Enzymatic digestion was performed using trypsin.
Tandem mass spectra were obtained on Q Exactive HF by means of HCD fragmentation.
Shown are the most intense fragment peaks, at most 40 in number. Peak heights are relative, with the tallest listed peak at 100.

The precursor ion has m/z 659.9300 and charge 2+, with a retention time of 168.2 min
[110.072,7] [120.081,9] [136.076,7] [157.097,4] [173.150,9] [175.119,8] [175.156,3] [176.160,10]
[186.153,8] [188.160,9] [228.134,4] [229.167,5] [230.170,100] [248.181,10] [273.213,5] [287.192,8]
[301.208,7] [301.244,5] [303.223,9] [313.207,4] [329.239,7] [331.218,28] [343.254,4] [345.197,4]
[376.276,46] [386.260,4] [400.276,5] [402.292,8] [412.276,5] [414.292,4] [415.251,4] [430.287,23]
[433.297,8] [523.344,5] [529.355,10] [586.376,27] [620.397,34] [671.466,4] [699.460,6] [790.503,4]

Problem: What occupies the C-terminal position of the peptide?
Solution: Lysine (K)

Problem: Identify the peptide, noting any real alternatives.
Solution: [TMT6plex]-TVVGLPFK[TMT6plex]
How sure: very strong, 99%

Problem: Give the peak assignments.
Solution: imm F at 120.081 | internal VG at 157.097 | intact tag at 230.170 | a1 at 303.223 | b1 at 331.218 | y1 at 376.276 | a2 at 402.292 | b2-H2O at 412.276 | b2 at 430.287 | y2 at 523.344 | b3 at 529.355 | b4 at 586.376 | y3 at 620.397 | a5 at 671.466 | b5 at 699.460 | y5 at 790.503

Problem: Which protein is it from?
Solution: 4-hydroxy-3-methylbut-2-en-1-yl diphosphate synthase (ferredoxin), chloroplastic (EHUX00137_LOCUS7998, A0A7S3RUH7), residues 501 to 508 (other genes whose proteins hold it: 1).

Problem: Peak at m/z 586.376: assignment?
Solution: m/z 586.376 is assigned as b4, that is, the first 4 residues (TVVG), charge 1+.

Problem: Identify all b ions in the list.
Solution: b1, b2, b3, b4 and b5.

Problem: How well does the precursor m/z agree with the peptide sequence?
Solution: The expected m/z is 659.9286, making the error +2.2 ppm.